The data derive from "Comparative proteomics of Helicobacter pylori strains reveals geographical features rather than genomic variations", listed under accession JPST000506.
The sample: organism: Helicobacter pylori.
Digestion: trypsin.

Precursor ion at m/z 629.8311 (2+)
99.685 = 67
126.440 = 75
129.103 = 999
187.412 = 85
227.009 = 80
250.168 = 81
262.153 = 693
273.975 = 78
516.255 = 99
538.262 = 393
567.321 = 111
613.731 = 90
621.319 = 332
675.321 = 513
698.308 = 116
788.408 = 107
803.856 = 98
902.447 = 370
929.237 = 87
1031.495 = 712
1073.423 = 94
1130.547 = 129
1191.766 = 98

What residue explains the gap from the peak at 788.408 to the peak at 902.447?
A gap of 114.039 fits asparagine (N), residue mass 114.043.

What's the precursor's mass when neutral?
It is 1257.648 Da, since (m/z − 1.00728) × 2 gives that value.

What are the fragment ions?
| m/z | ion |
|---|---|
| 262.153 | y(2) |
| 538.262 | y(4) |
| 675.321 | y(5) |
| 788.408 | y(6) |
| 902.447 | y(7) |
| 1031.495 | y(8) |
| 516.255 | y(8)^2 |
| 1130.547 | y(9) |
| 567.321 | b(5)-NH3 |
| 621.319 | precursor-NH3^2 |

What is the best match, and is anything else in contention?
KVENLHFESR 99%